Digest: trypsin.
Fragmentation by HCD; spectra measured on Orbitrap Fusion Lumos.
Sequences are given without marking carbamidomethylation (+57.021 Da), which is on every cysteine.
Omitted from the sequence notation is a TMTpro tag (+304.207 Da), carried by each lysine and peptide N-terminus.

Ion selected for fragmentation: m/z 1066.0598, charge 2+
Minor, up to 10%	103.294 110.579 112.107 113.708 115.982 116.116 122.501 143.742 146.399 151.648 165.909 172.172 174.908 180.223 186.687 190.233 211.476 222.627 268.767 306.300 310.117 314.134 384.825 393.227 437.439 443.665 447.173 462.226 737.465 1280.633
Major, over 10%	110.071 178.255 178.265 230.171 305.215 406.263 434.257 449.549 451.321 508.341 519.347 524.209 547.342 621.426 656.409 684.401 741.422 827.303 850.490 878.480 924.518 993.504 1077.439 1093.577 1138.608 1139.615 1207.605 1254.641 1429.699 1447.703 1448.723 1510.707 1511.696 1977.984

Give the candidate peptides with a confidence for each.
EIHGHDVDGMDLGK
Estimated confidence: 0.99

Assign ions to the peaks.
110.071: imm(H), 305.215: whole tag, 310.117: int(GHD), 406.263: a1, 434.257: b1, 447.173: int(HGHD), 451.321: y1, 508.341: y2, 519.347: a2, 547.342: b2, 621.426: y3, 656.409: a3, 684.401: b3, 741.422: b4, 850.490: a5, 878.480: b5, 924.518: y6, 993.504: b6, 1138.608: y8, 1207.605: b8, 1429.699: y11-H2O, 1510.707: b11

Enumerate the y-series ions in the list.
y1, y2, y3, y6 and y8.

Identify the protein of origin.
Myozenin-2 (Myoz2, Q9JJW5), residues 21 to 34.